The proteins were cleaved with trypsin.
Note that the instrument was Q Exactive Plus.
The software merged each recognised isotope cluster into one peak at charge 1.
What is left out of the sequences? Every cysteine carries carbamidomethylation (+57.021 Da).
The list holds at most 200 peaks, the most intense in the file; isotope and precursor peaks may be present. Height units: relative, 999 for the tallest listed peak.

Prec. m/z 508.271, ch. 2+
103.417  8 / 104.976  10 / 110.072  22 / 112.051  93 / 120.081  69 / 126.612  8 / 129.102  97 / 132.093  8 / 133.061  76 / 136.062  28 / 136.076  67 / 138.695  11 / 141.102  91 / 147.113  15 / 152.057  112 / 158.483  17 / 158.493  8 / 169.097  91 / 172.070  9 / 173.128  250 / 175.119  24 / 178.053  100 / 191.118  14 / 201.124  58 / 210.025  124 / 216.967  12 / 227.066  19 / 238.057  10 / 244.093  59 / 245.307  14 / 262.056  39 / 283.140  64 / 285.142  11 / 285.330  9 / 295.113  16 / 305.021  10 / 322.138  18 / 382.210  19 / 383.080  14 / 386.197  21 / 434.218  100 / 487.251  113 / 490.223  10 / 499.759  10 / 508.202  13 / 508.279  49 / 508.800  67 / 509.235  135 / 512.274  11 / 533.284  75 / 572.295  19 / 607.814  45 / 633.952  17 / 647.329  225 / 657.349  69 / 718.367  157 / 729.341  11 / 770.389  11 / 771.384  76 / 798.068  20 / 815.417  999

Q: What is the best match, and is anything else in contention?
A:
* SLPANVVCR, probability 0.99

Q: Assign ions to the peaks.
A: 815.417 -> y7+ | 173.128 -> a2+ | 647.329 -> y5+ | 718.367 -> y6+ | 434.218 -> y3+ | 141.102 -> internal PA-CO | 169.097 -> internal PA | 533.284 -> y4+ | 283.140 -> internal PAN | 201.124 -> b2+ | 175.119 -> y1+ | 382.210 -> internal PANV | 499.759 -> prec-NH3++